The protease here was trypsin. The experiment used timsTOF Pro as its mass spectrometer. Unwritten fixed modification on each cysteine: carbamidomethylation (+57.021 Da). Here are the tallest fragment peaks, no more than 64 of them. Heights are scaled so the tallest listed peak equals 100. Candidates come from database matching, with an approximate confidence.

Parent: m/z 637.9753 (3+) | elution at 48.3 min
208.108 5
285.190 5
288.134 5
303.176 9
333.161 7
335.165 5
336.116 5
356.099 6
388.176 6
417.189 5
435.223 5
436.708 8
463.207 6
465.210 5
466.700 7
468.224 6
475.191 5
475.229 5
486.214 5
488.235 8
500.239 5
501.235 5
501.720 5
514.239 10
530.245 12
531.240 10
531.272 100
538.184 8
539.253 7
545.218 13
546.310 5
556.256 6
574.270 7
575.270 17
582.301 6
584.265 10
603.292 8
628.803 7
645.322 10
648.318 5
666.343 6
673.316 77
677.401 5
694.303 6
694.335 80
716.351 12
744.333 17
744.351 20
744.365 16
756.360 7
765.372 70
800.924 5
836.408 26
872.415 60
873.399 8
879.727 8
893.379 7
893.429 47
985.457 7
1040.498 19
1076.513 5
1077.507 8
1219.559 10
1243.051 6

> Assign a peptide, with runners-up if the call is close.
* KADTDAAAQFGAAYPMGAR - 99%

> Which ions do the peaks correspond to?
531.272 -> y_5, 694.335 -> y_6, 673.316 -> b_7, 765.372 -> y_7, 872.415 -> b_9, 893.429 -> y_9, 836.408 -> y_8, 744.351 -> b_8, 1040.498 -> y_10, 530.245 -> b_11-NH3²⁺, 514.239 -> y_5-NH3, 645.322 -> a_7, 584.265 -> b_6-H2O, 531.240 -> b_5, 303.176 -> y_3, 436.708 -> b_9²⁺, 574.270 -> b_12²⁺, 1076.513 -> b_11, 501.235 -> b_10-H2O²⁺, 417.189 -> y_4-NH3

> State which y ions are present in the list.
y3, y5, y6, y7, y8, y9 and y10.

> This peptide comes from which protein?
8-amino-7-oxononanoate synthase (BKM63_13060, A0A1J7BRY0), residues 66 to 84; the same sequence is also encoded elsewhere (other genes: 1).

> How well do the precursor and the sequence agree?
Compared with the calculated m/z (637.9721), the error amounts to +5.0 ppm.